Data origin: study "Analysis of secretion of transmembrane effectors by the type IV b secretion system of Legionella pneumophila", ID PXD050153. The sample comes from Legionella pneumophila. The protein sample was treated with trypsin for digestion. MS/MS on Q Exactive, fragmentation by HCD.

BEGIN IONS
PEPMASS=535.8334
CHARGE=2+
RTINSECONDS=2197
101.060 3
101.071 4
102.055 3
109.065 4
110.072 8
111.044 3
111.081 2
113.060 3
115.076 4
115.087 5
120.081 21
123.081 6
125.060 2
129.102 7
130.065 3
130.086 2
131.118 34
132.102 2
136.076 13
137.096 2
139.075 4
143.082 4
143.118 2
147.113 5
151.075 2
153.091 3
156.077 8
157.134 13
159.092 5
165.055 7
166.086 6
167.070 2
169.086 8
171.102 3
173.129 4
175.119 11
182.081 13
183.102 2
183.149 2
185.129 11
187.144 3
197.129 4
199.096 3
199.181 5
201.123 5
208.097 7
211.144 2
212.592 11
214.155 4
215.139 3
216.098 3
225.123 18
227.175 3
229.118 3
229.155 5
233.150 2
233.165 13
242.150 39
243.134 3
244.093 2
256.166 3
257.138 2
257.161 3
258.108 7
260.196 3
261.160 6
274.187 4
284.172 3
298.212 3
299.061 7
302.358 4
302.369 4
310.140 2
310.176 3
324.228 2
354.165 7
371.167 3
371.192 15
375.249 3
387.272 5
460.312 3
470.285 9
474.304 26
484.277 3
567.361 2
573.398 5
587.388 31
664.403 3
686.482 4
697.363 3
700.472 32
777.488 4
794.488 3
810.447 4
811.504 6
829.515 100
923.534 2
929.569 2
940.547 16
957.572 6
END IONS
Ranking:
#1 LQELLSIVR [99%]
Precursor error: +2.5 ppm
Explained intensity: 50%
Backbone bonds with an ion: 8 of 8
Measured neutral mass: 1069.652 Da
Assignments: 101.071 is immonium Q; 102.055 is immonium E; 173.129 is int LS-CO; 175.119 is y1; 199.181 is int LL-CO; 201.123 is int LS; 214.155 is a2; 215.139 is int EL-CO; 225.123 is b2-NH3; 227.175 is int LL; 242.150 is b2; 243.134 is int EL; 257.161 is y2-NH3; 258.108 is int QE; 274.187 is y2; 354.165 is b3-NH3; 371.192 is b3; 387.272 is y3; 470.285 is y8-H2O++; 474.304 is y4; 484.277 is b4; 587.388 is y5; 700.472 is y6; 811.504 is y7-H2O; 829.515 is y7; 940.547 is y8-NH3; 957.572 is y8